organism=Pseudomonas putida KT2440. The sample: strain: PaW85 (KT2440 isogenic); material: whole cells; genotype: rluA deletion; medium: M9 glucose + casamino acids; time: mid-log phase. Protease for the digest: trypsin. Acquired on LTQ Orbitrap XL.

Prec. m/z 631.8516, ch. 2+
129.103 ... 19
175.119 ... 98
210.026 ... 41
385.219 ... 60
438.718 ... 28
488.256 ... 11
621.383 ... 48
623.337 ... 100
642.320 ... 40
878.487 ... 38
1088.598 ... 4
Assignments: 175.119 (y1 +R), 621.383 (y5), 878.487 (y8 +AGE), 385.219 (b3 +RLD), 642.320 (b6 +AGE), 438.718 (b8²⁺ +PH), 488.256 (b9²⁺ +V), 1088.598 (b10 +I), 623.337 (parent-NH3²⁺)
Rank 1: RLDAGEPHVIR
Posterior probability: 0.99
Chemical formula: C54H91N19O16
Calculated mass: 1261.6891 Da
Precursor mass error: -0.4 ppm
Cleavages seen: 5 of 10
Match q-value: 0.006
Protein match: Glutamate--tRNA ligase (gltX, Q88LF6)
Position in protein: 145-155
Measured neutral mass: 1261.689 Da
Order taken from the database: R1-D3, A4-E6, P7-H8